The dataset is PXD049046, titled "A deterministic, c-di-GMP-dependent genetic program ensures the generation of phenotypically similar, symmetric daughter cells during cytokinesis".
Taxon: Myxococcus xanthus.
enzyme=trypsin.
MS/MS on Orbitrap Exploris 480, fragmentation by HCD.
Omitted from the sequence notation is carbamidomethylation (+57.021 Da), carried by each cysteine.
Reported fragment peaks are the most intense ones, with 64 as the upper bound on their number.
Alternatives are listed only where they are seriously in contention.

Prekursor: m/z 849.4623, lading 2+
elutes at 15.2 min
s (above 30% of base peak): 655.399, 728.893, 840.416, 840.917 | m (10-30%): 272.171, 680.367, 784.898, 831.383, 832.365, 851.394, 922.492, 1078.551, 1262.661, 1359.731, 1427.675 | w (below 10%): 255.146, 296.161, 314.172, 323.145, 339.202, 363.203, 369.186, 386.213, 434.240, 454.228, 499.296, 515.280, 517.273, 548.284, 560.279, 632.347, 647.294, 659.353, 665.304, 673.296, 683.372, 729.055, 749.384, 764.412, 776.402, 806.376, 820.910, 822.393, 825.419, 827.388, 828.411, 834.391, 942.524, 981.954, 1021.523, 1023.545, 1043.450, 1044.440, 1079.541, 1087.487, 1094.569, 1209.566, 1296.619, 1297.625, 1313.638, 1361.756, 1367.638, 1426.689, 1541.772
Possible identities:
#1 VAAPPPAATPAAPAPAAEK (99%)
Chemical formula: C77H124N20O23
Calculated mass: 1696.9148 Da
Matched intensity: 34%
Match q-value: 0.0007
Protein's organism: Myxococcus xanthus
Precursor neutral mass: 1696.910 Da
Residues the ladder does not order: V1-A2, P6-A7, P10-A12, P13-A14, P15-K19
Peak annotations:
* 339.20 = b4
* 363.20 = APPP internal
* 434.24 = PPPAA internal
* 515.28 = y5
* 680.37 = y15²⁺
* 683.37 = y7
* 728.89 = y16²⁺
* 764.41 = y17²⁺
* 922.49 = y10
* 1023.55 = y11
* 1094.57 = y12
* 1262.66 = y14
* 1359.73 = y15